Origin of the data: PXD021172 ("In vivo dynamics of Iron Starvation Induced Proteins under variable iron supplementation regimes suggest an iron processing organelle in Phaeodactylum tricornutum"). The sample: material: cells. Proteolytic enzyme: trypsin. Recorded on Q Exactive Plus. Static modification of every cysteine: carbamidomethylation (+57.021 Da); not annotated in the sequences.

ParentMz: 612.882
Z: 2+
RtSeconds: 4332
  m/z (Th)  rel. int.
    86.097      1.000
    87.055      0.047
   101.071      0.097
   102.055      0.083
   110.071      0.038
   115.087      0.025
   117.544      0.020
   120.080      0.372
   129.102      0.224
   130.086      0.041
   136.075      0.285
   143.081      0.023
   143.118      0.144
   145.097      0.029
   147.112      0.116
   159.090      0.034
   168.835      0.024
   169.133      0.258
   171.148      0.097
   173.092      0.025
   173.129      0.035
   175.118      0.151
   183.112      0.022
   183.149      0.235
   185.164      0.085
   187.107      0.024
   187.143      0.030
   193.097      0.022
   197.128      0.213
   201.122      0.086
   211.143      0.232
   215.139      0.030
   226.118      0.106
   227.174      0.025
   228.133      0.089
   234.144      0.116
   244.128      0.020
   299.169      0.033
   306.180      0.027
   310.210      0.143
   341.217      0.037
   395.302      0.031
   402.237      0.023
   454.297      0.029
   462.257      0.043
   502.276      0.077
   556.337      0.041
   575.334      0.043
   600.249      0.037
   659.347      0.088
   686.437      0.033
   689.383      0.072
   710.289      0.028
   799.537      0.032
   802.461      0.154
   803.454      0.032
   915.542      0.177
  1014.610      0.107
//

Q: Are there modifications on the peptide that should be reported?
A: No, none to report.

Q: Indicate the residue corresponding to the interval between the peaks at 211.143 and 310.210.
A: Here the gap is 99.067, a match for valine (V) with its residue mass of 99.068.

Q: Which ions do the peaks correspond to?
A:
86.097 → immonium L/I
169.133 → PV-CO internal
183.149 → a2
211.143 → b2
129.102 → y1-H2O
197.128 → PV internal
915.542 → y8
802.461 → y7
310.210 → b3
234.144 → y2
147.112 → y1
1014.610 → y9
228.133 → LN internal
689.383 → y6
87.055 → immonium N
575.334 → y5
462.257 → y4
556.337 → y10++
130.086 → y1-NH3
341.217 → ILN internal
454.297 → ILNL internal
227.174 → IL internal

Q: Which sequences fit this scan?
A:
1) LPVILNLLDSK - confident, 99%

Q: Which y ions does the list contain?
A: y1, y2, y4, y5, y6, y7, y8, y9 and y10.

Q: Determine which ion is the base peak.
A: Assignment for m/z 86.097: immonium L/I, i.e. the immonium ion of leucine or isoleucine.

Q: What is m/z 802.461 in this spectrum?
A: m/z 802.461 corresponds to y7, i.e. the last 7 residues (LNLLDSK), charge 1+.